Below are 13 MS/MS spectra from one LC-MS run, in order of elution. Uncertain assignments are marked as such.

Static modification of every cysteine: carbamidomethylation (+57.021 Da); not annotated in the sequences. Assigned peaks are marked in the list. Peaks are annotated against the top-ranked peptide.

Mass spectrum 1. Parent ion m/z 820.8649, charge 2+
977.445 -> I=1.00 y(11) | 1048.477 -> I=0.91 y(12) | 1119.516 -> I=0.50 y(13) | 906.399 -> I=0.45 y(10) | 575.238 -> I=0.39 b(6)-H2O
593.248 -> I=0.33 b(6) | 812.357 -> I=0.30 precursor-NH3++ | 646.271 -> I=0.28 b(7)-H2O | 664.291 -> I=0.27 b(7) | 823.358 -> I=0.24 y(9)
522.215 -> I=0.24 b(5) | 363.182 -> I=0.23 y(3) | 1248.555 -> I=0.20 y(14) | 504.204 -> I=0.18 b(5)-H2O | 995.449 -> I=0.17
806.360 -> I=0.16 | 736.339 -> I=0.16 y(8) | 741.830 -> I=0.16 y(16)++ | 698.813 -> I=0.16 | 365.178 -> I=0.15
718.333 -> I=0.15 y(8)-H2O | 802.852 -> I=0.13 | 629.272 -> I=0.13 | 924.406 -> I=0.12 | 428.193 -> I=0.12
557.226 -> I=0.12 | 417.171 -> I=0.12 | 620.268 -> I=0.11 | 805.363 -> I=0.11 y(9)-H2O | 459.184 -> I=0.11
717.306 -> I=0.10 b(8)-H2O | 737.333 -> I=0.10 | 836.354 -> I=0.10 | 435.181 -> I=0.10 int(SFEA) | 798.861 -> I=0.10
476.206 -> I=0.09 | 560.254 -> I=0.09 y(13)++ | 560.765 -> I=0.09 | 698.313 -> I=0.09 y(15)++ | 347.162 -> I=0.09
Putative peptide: GTSFEAAAT(-h2o)SGGTASSEK - 50%; GTSFEAAATS(-h2o)GGTASSEK - 20%; GTSFEAAATSGGT(-h2o)ASSEK - 10%; GTSFEAAATSGGTAS(-h2o)SEK - 5%

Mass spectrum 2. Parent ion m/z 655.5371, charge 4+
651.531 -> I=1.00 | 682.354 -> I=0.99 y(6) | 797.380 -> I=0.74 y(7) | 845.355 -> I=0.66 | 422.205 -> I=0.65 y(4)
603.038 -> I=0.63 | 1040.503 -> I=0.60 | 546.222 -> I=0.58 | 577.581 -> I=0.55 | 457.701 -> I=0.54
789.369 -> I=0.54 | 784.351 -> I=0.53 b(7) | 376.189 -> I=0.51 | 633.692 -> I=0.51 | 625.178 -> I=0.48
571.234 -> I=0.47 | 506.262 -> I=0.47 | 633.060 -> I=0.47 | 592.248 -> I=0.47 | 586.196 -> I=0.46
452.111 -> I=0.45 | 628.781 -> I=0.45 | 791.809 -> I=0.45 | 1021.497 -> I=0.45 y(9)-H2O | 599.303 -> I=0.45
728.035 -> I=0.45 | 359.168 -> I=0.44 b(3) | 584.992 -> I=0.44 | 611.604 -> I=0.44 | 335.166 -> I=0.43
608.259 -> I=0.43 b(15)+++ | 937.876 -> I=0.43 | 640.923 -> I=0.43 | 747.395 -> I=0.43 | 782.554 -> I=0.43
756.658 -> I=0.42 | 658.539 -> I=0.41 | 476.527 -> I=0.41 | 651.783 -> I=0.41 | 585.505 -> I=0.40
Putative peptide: RSDKGE(-h2o)EQCQDHQELDFISGMK - 10%; RSDKGEE(-h2o)QCQDHQELDFISGMK - 10%; RS(-h2o)DKGEEQCQDHQELDFISGMK - 5%; RSD(-h2o)KGEEQCQDHQELDFISGMK - 5%

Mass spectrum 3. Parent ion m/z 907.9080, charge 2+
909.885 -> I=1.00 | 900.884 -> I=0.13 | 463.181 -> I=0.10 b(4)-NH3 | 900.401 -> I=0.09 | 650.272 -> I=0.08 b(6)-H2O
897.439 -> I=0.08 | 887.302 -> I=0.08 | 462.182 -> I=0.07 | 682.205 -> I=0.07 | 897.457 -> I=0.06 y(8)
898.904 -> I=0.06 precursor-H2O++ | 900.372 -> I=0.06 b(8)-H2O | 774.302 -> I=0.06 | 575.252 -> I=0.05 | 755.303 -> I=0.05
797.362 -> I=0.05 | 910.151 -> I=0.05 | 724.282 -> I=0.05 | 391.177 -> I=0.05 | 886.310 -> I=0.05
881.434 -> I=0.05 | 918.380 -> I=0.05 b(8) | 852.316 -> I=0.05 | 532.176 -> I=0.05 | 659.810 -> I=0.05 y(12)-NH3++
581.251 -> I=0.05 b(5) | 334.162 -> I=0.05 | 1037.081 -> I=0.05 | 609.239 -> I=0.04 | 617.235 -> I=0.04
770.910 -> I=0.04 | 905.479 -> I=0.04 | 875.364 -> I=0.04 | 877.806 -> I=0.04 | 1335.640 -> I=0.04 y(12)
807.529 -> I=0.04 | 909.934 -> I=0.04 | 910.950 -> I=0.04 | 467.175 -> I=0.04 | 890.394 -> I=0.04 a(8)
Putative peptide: QSTYTSSYPRPPSCAL - 60%

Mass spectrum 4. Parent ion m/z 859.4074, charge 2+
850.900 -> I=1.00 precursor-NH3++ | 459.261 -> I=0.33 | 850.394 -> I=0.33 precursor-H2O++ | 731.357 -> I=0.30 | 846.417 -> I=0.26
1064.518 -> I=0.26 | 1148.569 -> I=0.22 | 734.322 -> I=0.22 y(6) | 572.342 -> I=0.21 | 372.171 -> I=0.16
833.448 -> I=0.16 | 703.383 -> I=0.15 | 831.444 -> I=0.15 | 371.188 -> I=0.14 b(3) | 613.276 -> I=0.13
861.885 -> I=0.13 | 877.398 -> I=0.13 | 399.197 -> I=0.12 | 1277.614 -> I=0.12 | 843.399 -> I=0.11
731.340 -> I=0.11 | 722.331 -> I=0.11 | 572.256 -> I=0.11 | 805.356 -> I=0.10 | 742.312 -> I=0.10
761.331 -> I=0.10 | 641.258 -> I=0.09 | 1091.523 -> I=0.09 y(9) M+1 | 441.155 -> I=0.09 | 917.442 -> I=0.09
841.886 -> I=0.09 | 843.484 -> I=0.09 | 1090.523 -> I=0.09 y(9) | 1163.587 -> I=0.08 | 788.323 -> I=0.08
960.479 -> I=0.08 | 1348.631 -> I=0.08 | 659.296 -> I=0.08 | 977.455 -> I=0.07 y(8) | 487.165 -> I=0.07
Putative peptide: QEIQELDKDDESLR - 50%

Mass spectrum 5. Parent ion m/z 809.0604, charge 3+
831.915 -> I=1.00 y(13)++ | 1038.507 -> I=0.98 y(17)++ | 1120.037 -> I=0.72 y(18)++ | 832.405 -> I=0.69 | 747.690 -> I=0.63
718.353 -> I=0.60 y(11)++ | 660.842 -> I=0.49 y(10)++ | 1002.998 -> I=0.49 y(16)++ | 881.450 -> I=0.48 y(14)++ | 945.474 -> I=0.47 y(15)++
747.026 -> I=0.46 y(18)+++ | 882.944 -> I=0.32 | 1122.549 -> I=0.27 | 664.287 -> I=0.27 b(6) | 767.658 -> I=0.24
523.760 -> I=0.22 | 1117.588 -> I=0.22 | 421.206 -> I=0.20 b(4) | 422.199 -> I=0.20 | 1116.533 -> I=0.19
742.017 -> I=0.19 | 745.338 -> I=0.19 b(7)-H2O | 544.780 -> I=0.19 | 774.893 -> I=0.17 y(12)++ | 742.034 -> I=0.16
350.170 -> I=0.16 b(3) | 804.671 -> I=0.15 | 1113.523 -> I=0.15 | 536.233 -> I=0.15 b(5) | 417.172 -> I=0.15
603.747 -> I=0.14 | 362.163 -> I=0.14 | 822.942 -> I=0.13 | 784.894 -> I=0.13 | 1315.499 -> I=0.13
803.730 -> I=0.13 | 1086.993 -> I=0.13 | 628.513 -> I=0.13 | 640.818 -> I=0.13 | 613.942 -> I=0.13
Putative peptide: SVYADQVNIDYLM(ox)NRPQNLR - 90%

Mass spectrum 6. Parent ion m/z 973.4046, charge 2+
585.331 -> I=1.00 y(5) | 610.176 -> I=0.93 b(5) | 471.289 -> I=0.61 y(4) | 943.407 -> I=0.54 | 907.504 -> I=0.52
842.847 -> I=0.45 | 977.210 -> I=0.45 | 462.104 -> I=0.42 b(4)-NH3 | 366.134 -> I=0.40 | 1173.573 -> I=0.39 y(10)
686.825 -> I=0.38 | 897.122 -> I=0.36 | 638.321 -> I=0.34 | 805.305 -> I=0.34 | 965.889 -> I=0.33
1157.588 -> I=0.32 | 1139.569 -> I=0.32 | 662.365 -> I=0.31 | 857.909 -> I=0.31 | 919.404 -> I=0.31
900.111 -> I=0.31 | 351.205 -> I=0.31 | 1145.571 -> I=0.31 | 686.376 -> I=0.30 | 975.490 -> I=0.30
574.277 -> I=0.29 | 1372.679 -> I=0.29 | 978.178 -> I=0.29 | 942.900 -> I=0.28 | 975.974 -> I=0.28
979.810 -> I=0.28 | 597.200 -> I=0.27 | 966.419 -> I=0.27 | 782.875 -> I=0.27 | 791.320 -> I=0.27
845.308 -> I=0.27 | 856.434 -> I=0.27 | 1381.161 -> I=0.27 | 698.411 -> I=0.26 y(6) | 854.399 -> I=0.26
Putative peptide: NM(ox)CGMYCSDLLNPNLK - 55%; NMCGM(ox)YCSDLLNPNLK - 35%

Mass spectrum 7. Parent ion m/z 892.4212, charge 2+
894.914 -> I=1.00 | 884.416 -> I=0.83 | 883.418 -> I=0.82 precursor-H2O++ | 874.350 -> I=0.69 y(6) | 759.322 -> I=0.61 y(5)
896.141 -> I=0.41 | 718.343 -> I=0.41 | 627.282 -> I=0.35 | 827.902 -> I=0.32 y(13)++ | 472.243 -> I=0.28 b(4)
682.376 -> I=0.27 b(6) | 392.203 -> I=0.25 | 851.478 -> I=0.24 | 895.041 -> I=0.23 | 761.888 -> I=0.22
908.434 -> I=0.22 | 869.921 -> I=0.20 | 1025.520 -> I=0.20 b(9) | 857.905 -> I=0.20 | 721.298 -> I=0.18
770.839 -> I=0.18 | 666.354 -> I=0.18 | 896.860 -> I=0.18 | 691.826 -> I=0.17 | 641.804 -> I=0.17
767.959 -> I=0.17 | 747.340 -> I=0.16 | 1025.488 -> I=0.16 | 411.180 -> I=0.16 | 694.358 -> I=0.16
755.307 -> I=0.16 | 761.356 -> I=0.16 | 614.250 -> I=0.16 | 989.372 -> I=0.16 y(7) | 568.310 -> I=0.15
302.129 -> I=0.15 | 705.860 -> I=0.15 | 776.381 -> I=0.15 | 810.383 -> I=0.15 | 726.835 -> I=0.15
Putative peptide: ESVRPLLDDEEYYR - 90%

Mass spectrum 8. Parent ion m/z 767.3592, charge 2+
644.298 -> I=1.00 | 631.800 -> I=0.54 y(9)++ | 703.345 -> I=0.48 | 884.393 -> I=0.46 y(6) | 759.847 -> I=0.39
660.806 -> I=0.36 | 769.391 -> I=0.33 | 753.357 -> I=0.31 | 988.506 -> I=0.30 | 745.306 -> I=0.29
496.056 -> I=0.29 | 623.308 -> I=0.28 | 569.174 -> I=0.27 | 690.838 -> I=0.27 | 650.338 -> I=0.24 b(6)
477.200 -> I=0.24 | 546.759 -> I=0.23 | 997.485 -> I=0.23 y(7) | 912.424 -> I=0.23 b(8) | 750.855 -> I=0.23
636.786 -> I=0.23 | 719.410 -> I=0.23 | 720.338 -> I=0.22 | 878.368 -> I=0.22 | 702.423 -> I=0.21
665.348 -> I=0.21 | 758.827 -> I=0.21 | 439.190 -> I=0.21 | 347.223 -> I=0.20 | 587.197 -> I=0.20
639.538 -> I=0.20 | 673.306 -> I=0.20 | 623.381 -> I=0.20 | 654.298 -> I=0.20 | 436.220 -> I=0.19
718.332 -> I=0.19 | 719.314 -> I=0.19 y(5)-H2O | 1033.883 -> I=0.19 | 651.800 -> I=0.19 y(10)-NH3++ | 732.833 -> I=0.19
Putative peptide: VDGHQLFDFYHR - 35%

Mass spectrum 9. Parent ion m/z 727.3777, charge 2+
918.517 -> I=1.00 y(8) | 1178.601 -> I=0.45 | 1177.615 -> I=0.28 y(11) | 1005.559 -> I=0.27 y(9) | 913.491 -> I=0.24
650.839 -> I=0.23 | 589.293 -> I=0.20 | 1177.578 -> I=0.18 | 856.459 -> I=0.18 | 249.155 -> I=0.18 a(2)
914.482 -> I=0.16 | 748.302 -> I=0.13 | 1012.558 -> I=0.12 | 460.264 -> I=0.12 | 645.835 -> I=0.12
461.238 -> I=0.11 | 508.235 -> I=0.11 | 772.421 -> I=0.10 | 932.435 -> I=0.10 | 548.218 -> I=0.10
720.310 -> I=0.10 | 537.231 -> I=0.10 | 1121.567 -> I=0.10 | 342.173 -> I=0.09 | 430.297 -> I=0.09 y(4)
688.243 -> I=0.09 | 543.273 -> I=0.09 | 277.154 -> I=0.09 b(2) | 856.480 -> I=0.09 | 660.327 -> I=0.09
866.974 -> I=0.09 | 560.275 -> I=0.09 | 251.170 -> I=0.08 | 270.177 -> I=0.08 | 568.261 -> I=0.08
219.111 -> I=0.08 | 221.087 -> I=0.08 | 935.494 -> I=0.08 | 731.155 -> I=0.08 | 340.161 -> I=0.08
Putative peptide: YLGN(deam)SPYDIALVK - 65%

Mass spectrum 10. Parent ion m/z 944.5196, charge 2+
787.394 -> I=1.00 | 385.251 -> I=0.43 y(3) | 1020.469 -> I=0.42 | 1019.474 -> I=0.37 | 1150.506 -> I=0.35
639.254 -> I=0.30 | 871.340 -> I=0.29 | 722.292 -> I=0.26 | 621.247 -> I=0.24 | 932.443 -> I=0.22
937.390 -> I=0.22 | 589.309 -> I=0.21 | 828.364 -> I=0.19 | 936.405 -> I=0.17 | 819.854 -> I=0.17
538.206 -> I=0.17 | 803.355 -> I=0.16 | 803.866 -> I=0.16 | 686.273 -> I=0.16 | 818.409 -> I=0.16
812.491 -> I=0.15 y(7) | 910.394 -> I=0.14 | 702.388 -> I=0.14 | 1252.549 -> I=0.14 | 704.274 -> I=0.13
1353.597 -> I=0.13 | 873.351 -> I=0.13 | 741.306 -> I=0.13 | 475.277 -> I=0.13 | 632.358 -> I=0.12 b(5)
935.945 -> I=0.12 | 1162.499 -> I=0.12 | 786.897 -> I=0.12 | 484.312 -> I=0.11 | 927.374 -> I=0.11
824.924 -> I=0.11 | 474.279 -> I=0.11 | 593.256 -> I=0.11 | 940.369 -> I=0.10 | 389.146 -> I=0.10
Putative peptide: LLLEYTNQTTQVVPLR - 45%

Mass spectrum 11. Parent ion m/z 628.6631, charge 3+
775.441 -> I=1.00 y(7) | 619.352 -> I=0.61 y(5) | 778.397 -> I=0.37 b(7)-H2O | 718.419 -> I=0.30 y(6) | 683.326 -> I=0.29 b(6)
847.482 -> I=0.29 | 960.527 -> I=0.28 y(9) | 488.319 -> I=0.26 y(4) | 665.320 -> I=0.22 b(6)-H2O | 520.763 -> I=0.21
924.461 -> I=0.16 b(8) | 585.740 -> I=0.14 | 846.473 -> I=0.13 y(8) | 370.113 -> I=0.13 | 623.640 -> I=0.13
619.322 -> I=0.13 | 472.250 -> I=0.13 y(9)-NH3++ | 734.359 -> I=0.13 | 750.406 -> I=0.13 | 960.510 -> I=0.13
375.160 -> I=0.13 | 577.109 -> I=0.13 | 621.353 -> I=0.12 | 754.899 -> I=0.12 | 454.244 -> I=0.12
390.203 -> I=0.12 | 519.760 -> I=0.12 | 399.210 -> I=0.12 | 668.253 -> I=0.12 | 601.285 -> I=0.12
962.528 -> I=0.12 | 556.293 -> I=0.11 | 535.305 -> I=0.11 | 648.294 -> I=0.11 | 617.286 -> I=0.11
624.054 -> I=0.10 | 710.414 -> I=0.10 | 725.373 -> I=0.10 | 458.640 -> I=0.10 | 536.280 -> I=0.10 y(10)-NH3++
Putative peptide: PQNIETLQNAGVMSLLR - 90%

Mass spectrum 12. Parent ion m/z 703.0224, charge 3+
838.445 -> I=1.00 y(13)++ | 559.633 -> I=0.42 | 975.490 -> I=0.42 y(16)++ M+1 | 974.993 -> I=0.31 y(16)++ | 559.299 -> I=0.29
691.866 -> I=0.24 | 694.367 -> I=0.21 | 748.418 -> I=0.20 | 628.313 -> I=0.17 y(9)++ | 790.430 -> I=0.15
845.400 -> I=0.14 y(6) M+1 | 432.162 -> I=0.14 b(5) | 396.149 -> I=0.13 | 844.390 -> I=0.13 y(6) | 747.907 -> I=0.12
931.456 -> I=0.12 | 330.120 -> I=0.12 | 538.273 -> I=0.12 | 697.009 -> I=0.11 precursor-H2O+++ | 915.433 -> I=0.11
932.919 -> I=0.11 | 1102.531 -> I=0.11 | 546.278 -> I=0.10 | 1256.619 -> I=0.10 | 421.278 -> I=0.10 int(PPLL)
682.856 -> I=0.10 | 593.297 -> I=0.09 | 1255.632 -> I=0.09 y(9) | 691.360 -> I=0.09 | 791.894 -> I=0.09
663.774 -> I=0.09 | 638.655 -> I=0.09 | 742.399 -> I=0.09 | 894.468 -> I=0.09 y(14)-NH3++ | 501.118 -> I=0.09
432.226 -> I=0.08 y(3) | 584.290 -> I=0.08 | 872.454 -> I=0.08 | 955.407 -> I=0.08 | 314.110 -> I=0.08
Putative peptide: GTSGEPPLLPWKPWEHIY - 85%

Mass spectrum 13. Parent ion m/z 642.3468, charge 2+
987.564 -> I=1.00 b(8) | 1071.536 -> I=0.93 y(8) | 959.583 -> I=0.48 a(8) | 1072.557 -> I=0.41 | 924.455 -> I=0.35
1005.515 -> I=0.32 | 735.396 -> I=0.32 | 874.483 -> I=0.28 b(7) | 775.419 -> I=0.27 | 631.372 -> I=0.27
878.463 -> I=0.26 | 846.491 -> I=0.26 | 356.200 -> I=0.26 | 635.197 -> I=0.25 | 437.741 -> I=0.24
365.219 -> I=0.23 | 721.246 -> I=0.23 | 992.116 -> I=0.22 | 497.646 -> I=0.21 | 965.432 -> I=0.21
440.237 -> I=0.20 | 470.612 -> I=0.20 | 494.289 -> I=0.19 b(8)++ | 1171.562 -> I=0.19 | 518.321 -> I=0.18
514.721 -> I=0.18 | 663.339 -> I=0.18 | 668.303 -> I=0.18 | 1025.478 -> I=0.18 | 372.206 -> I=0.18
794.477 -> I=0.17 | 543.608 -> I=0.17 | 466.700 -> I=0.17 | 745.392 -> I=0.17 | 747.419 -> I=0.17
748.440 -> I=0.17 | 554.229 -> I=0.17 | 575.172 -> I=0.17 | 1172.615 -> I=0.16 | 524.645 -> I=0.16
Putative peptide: LVFNRPFLMF - 15%; IVFNRPFLMF - 15%

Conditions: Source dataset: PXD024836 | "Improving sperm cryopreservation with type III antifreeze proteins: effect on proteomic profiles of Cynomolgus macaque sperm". Conditions of this sample: organism: Macaca fascicularis; material: sperm. Peptides were generated by digestion with trypsin. Mass spectrometer: timsTOF Pro.